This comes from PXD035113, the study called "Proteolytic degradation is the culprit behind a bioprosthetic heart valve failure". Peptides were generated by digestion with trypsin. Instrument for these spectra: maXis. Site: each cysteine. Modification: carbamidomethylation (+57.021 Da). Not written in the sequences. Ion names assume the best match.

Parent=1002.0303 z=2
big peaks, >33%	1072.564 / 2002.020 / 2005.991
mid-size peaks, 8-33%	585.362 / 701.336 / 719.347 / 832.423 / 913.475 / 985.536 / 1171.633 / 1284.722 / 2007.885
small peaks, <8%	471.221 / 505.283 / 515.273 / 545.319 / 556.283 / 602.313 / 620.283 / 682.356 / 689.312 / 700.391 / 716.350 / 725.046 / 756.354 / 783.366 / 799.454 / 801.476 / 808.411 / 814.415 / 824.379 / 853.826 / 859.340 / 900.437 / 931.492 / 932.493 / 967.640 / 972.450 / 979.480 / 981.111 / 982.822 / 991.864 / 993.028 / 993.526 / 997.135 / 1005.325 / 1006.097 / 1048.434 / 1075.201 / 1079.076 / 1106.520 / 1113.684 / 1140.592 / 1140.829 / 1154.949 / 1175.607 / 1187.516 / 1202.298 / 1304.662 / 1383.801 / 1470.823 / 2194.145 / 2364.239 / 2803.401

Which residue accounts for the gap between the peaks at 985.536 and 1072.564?
Delta = 87.028; match: serine (S) (residue mass 87.032).

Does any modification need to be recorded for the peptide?
No, there is none to report.

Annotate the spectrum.
  585.36 y5
  620.28 b6
  700.39 y6
  701.34 b7-H2O
  719.35 b7
  799.45 y7
  814.42 b8-H2O
  832.42 b8
  913.48 b9-H2O
  931.49 b9
  985.54 y8
  993.03 prec-H2O²⁺
  993.53 prec-NH3²⁺
  1072.56 y9
  1171.63 y10
  1284.72 y11
  1383.80 y12
  1470.82 y13

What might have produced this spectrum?
VMSSQSVLVSWVDPVLEK
Match confidence: almost certain
Alternatives: none close